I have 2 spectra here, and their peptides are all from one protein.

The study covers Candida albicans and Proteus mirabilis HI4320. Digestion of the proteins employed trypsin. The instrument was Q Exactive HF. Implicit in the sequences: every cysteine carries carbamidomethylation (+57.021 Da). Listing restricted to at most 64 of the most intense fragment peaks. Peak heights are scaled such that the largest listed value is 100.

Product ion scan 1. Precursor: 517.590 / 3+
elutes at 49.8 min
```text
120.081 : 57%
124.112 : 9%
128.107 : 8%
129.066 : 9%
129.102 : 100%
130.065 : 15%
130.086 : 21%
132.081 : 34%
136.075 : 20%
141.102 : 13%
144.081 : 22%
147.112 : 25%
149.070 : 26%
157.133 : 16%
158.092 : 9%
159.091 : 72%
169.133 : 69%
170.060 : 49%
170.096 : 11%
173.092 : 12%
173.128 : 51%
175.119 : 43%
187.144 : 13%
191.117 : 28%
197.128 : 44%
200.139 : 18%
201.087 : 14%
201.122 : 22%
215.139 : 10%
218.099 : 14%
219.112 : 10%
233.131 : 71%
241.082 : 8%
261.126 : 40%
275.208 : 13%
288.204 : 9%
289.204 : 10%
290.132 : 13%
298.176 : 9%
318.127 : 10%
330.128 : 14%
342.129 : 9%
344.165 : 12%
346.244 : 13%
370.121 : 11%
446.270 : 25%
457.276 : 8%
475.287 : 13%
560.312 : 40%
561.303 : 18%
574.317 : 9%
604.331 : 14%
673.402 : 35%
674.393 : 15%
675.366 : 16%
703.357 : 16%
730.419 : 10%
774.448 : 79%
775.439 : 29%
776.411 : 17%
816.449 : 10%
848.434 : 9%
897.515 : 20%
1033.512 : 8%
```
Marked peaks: 129.102 = y1-H2O; 130.086 = y1-NH3; 147.112 = y1; 159.091 = W immonium; 275.208 = y2; 290.132 = a2; 318.127 = b2; 346.244 = y3; 457.276 = y4-H2O; 475.287 = y4; 604.331 = y5; 675.366 = y6; 776.411 = y7; 1033.512 = y9
Best match: WMSIEQTAEEAKK
Certainty: secure, 99%
Likely co-fragmented peptide: M[+15.9949]LTINATVR [z=2] - 175.119 = y1; 261.126 = b2; 446.270 = y4; 560.312 = y5; 673.402 = y6; 774.448 = y7

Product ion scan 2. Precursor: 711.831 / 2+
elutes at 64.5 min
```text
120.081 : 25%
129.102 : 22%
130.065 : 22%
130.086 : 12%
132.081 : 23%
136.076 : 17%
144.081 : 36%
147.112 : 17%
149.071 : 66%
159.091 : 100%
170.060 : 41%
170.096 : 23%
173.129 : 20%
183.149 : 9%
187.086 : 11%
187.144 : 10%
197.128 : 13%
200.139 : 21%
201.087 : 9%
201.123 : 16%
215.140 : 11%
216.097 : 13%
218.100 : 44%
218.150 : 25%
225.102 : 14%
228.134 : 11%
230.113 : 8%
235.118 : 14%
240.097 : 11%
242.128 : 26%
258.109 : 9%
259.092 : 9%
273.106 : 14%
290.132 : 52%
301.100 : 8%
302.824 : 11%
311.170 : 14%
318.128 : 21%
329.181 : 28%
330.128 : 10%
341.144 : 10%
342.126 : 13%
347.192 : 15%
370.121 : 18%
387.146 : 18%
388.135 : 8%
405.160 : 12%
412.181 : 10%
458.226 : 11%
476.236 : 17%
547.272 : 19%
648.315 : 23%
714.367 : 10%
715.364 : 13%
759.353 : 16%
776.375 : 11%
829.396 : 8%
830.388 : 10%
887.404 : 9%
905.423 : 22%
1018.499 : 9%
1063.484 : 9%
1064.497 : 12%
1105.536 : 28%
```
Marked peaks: 129.102 = y1-H2O; 130.086 = y1-NH3; 147.112 = y1; 159.091 = W immonium; 200.139 = y2-H2O; 201.087 = internal AE; 201.123 = y2-NH3; 218.150 = y2; 230.113 = internal QT; 240.097 = internal EQ-H2O; 258.109 = internal EQ; 259.092 = internal EE; 290.132 = a2; 318.128 = b2; 329.181 = y3-H2O; 330.128 = internal AEE; 347.192 = y3; 387.146 = b3-H2O; 405.160 = b3; 458.226 = y4-H2O; 476.236 = y4; 547.272 = y5; 648.315 = y6; 759.353 = y7-NH3; 776.375 = y7; 887.404 = y8-H2O; 905.423 = y8; 1018.499 = y9; 1105.536 = y10
Best match: WMSIEQTAEEAK
Certainty: secure, 99%

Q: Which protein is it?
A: Protein-export membrane protein SecG (secG, B4F2B6, Proteus mirabilis).

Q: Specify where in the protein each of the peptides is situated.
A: WMSIEQTAEEAK (85-96), WMSIEQTAEEAKK (85-97).

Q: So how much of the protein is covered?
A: They account for 13 of the protein's 114 residues (11%).